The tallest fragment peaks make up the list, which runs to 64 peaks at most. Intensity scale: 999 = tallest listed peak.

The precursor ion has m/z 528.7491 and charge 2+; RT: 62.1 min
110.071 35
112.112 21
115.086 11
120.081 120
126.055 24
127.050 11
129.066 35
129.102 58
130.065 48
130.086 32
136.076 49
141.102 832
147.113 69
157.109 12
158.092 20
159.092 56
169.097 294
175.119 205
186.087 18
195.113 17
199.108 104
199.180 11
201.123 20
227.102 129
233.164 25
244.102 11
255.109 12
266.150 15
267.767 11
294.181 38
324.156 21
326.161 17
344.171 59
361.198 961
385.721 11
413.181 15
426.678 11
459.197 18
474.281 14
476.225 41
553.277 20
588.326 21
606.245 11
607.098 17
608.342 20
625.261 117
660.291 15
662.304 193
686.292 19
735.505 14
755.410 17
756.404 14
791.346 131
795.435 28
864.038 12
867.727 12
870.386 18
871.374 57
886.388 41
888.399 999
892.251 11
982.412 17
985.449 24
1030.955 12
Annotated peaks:
141.102: a2
157.109: y1-H2O
158.092: y1-NH3
159.092: immonium W
169.097: b2
175.119: y1
195.113: internal-PP
199.108: internal-PE-CO
227.102: internal-PE
266.150: b3
324.156: internal-PPE
344.171: y2-NH3
361.198: y2
413.181: internal-PEW
459.197: y3-NH3
476.225: y3
625.261: internal-PPEWD
662.304: y4
791.346: y5
870.386: y6-H2O
871.374: y6-NH3
888.399: y6
985.449: y7
Peptide call: APPEWDWR (firm)
Modified residues: none
Calculated mass: 1055.4825 Da
Mass error: +1.1 ppm
Protein: Cathepsin F (CTSF, Q9UBX1)
Location: 271-278
Species: Homo sapiens

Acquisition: The sample is from Homo sapiens. Sample details: clinical group: histologically normal; time: adult; material: liver; extract: basic reversed-phase peptide fractionation; method: basic reversed-phase fractionation, LTQ Orbitrap Elite; fraction: 09. Fragmentation = HCD.